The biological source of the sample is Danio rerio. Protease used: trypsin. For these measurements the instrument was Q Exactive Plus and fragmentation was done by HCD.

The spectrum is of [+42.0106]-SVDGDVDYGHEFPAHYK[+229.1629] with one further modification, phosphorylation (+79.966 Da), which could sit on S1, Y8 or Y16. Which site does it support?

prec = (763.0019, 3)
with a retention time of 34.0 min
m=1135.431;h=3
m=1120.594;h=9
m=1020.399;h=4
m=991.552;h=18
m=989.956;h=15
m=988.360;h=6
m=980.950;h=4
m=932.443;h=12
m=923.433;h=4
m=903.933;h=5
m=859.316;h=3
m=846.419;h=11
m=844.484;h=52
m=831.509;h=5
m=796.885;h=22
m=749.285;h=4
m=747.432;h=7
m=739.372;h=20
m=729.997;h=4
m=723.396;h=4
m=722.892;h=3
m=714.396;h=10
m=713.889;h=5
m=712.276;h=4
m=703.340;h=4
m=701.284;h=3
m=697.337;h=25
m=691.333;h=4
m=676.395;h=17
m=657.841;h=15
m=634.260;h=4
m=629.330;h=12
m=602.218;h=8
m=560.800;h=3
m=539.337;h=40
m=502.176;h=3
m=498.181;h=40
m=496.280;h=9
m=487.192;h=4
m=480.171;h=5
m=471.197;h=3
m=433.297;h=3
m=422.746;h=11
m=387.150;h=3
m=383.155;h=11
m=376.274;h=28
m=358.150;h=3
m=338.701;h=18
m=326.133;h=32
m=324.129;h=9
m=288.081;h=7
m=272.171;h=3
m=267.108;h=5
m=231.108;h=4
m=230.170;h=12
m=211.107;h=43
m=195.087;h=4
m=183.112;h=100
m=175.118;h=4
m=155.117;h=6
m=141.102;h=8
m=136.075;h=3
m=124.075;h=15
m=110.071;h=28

With the modification on S1 there is a fit to y10(2+) at 739.372, y11(2+) at 796.885 and y15(2+) at 989.956; with it on Y8 there is not. It is S1, and not Y16, that fits y2 at 539.337, y11(2+) at 796.885 and y5 at 844.484. site: S1 | peptide: [+42.0106]-S[+79.9663]VDGDVDYGHEFPAHYK[+229.1629].

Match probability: 0.99
Explained peaks:
110.071 imm H
136.075 imm Y
195.087 internal GH
211.107 b2-H3PO4
230.170 intact tag
267.108 internal HE
288.081 internal DGD
324.129 internal GHE
326.133 b3-H3PO4
338.701 y3(2+)
358.150 internal YGH
376.274 y1
383.155 b4-H3PO4
387.150 internal VDGD
422.746 y5(2+)
471.197 internal GHEF
487.192 internal YGHE
496.280 y6(2+)
498.181 b5-H3PO4
539.337 y2
560.800 y7(2+)
629.330 y8(2+)
657.841 y9(2+)
676.395 y3
712.276 b7-H3PO4
739.372 y10(2+)
747.432 y4
796.885 y11(2+)
844.484 y5
846.419 y12(2+)
903.933 y13(2+)
923.433 y14-H2O(2+)
932.443 y14(2+)
980.950 y15-H2O(2+)
989.956 y15(2+)
991.552 y6
1120.594 y7